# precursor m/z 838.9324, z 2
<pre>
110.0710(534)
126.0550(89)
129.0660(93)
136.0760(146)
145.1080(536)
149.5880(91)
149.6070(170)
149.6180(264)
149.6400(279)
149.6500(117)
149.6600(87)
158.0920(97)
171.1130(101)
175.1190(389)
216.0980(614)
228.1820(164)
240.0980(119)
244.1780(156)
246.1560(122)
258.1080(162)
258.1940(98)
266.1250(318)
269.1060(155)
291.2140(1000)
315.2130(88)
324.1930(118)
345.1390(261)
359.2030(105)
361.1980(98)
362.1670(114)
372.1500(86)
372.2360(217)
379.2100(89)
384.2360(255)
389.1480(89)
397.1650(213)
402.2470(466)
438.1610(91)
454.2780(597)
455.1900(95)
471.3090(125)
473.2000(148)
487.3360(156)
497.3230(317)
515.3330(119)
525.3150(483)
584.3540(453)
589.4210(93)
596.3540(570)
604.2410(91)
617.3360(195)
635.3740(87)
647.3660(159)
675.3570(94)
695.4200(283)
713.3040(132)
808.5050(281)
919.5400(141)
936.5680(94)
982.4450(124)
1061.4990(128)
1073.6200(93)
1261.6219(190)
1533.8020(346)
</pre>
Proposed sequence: TNEQMHQLVAAYK(itraq4)
Conf.: 0.99
Could also be: none in contention
Monoisotopic mass: 1675.8474 Da
Precursor mass error: +1.7 ppm
Bonds covered: 11 of 12
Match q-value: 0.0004
Neutral mass: 1675.850 Da
Order not shown by the fragments: T1-N2
Peak annotations:
y1: 291.2140
y2: 454.2780
y3: 525.3150
y4: 596.3540
y5: 695.4200
y6: 808.5050
y7: 936.5680
y8: 1073.6200
b2: 216.0980
b3: 345.1390
b4: 473.2000
b5: 604.2410
b8: 982.4450
y7-NH3: 919.5400
b4-H2O: 455.1900
internal VA: 171.1130
internal EQ-H2O: 240.0980
internal EQ: 258.1080
internal HQ: 266.1250
internal MH: 269.1060
internal NEQ: 372.1500
internal HQL: 379.2100
internal EQM: 389.1480
internal QMH: 397.1650
Imm-H: 110.0710
Imm-Y: 136.0760
tag ion: 145.1080

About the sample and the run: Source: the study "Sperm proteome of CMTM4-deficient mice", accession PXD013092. Sample source (organism): Mus musculus. Sample conditions: material: sperm; itraq mix: Cmtm4 knockout and wild type. For digestion, trypsin was used. MS instrument: Q Exactive.